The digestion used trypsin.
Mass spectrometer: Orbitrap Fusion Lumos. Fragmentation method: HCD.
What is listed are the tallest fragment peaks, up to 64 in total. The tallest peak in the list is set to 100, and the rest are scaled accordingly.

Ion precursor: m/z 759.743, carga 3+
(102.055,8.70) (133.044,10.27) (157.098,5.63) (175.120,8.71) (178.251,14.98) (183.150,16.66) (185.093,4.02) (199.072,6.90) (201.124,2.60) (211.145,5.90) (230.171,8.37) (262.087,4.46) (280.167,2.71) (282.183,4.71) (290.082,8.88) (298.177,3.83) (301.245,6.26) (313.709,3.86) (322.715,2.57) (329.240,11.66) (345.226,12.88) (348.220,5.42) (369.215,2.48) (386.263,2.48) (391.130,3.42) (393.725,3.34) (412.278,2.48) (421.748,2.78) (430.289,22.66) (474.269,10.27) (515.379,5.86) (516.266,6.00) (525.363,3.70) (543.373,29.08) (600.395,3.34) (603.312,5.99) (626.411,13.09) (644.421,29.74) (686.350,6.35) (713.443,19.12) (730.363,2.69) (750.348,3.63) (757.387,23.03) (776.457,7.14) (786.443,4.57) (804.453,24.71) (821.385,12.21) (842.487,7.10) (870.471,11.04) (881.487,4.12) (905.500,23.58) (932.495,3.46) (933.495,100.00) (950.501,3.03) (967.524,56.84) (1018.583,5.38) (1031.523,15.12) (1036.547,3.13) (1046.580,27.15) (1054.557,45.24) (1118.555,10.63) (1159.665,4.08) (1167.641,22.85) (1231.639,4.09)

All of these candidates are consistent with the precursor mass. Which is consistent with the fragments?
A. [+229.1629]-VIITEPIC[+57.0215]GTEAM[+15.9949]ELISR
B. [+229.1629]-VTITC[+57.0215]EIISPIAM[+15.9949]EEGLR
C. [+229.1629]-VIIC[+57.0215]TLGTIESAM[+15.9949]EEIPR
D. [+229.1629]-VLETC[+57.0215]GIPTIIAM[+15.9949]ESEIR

It is B, [+229.1629]-VTITC[+57.0215]EIISPIAM[+15.9949]EEGLR. Ion types: b and y; matched: 2 for A, 18 for B, 2 for C and 2 for D.

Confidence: 99%
Ions assigned:
ion	m/z
immonium E	102.055
immonium C(cam)	133.044
int SP-CO	157.098
y1	175.120
int PI-CO	183.150
int SP	185.093
int IS	201.124
int PI	211.145
tag ion	230.171
int TC[+57.0215]	262.087
int ISP-H2O	280.167
int PIA	282.183
int C[+57.0215]E	290.082
int ISP	298.177
a1	301.245
b1	329.240
y3	345.226
int SPIA	369.215
int TC[+57.0215]E	391.130
b2-H2O	412.278
b2	430.289
y4	474.269
a3	515.379
y9²⁺	516.266
b3-H2O	525.363
b3	543.373
y5	603.312
b4-H2O	626.411
b4	644.421
y6-CH4SO	686.350
y6	750.348
y7-CH4SO	757.387
a5	776.457
b5-H2O	786.443
b5	804.453
y7	821.385
y8-CH4SO	870.471
a6	905.500
b6	933.495
y9-CH4SO	967.524
a7	1018.583
y9	1031.523
b7	1046.580
y10-CH4SO	1054.557
y10	1118.555
b8	1159.665
y11-CH4SO	1167.641
y11	1231.639